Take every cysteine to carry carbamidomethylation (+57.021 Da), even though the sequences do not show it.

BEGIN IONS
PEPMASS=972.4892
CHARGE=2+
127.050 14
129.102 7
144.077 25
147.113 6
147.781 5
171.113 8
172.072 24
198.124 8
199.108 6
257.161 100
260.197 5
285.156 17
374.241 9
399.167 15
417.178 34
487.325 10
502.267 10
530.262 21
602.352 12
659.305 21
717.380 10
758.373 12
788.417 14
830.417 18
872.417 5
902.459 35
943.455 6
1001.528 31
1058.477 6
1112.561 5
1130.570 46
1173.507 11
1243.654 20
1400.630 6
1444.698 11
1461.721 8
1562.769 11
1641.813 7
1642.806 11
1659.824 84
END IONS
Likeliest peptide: [+42.0106]-KNEYININ[+0.9840]FYDLNLK, probability 0.45; or [+42.0106]-KNEYIN[+0.9840]INFYDLNLK, probability 0.45; or [+42.0106]-KN[+0.9840]EYININFYDLNLK, probability 0.05
Positional isomers that this scan does not fully resolve.
Neutral mass: 1942.964 Da
Explained peaks for the leading candidate: 129.102 -> y1-18, 147.113 -> y1, 171.113 -> b1, 257.161 -> a2, 260.197 -> y2, 285.156 -> b2, 374.241 -> y3, 487.325 -> y4, 602.352 -> y5, 830.417 -> y13(2+), 1641.813 -> y13-18, 1642.806 -> y13-17, 1659.824 -> y13

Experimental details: The sample was sourced from Borreliella burgdorferi. Experimental condition: run type: fraction series; strain: B31-5A4; extract: total proteome, high pH reversed-phase fractionation; fraction: fraction 2.